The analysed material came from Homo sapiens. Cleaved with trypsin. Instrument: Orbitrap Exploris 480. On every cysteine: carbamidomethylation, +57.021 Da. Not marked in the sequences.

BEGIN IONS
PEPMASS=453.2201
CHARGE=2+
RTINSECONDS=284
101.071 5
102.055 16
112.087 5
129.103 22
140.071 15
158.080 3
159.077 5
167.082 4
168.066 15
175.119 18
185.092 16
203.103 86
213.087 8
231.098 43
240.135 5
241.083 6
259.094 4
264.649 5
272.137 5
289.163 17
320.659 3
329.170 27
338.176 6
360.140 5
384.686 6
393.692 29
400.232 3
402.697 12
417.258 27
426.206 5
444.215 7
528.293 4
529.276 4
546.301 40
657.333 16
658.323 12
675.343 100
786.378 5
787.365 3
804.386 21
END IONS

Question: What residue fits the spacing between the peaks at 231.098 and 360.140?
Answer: The observed gap, 129.042, agrees with the residue mass of glutamate (E), 129.043.

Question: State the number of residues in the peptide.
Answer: It contains 7 residues.

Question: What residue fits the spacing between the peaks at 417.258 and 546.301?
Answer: The gap comes to 129.043. The residue that fits is glutamate (E), residue mass 129.043.

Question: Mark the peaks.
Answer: 175.119: y1, 289.163: y2, 417.258: y3, 546.301: y4, 675.343: y5, 338.176: y5^2+, 804.386: y6, 402.697: y6^2+, 231.098: b2, 360.140: b3, 272.137: y2-NH3, 400.232: y3-NH3, 528.293: y4-H2O, 529.276: y4-NH3, 264.649: y4-H2O^2+, 657.333: y5-H2O, 658.323: y5-NH3, 329.170: y5-H2O^2+, 786.378: y6-H2O, 787.365: y6-NH3, 393.692: y6-H2O^2+, 213.087: b2-H2O, 203.103: a2, 444.215: precursor-H2O^2+, 241.083: EE-H2O internal, 259.094: EE internal, 102.055: immonium E, 112.087: immonium R-NH3

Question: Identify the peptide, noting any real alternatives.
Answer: TEEEKNR, confident, 99%

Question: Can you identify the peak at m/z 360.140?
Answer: m/z 360.140 is b3: the first 3 residues (TEE), charge 1+.

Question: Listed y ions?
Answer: y1, y2, y3, y4, y5 and y6.

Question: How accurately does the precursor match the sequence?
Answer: The calculated value is m/z 453.2198, and the resulting error is +0.7 ppm.